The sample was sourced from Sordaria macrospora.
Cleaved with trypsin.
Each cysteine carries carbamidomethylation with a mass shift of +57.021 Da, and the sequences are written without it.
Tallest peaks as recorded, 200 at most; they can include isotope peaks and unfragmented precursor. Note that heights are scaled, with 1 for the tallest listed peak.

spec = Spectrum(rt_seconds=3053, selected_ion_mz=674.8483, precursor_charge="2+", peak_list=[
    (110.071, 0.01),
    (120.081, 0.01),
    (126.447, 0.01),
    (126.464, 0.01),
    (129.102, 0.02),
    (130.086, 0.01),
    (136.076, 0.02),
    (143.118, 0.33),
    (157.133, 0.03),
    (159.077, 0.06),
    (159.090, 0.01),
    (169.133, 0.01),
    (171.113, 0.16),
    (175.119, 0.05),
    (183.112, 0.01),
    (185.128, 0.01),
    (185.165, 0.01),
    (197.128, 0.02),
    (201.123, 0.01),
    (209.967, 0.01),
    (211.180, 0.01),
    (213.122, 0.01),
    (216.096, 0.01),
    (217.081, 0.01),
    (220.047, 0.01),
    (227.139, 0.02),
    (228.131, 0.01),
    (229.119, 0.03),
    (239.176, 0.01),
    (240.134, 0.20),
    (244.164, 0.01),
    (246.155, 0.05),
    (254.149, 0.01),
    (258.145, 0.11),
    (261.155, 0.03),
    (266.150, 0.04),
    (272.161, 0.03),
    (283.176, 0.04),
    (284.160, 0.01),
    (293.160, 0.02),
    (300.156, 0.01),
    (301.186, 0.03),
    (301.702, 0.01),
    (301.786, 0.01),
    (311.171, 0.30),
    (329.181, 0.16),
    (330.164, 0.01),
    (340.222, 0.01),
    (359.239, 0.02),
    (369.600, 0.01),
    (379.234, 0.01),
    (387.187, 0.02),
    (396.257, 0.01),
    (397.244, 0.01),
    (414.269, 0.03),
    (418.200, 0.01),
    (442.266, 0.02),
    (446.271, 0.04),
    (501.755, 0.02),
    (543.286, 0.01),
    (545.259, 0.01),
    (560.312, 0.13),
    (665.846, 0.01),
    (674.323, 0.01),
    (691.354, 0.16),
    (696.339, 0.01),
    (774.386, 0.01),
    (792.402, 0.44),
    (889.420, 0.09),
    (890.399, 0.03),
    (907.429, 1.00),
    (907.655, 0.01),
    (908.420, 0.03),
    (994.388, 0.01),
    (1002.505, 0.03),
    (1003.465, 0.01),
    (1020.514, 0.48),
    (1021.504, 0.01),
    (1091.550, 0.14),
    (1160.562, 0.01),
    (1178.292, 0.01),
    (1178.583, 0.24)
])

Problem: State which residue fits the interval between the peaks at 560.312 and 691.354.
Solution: A residue mass of 131.040, that of methionine (M), matches the observed gap of 131.042.

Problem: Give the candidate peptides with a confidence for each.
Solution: GISAIDTMNSIAR, probability 0.99

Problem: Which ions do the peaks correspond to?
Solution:
y8	907.429
y9	1020.514
y7	792.402
a2	143.118
b4-H2O	311.171
y11	1178.583
b3-H2O	240.134
y6	691.354
b2	171.113
b4	329.181
y10	1091.550
y5	560.312
b3	258.145
y8-H2O	889.420
internal SA	159.077
y1	175.119
y2	246.155
y4	446.271
internal ISA	272.161
internal AI-CO	157.133
y9-H2O	1002.505
a5	414.269
y8-NH3	890.399
internal ID	229.119
a4	301.186
y9-H2O²⁺	501.755
internal SAID	387.187
y3	359.239
b5	442.266
y5-NH3	543.286
internal ISA-H2O	254.149
y7-H2O	774.386
internal IS	201.123
internal AI	185.128
internal AID	300.156
y11-H2O	1160.562
internal IDT	330.164
precursor-H2O²⁺	665.846
internal DT	217.081
internal IS-H2O	183.112

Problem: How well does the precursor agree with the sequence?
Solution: The theoretical value, m/z 674.8481, yields a relative error of +0.3 ppm.

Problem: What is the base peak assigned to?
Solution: m/z 907.429 is labelled y8, which refers to the last 8 residues (DTMNSIAR), charge 1+.

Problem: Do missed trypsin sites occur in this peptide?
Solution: None present.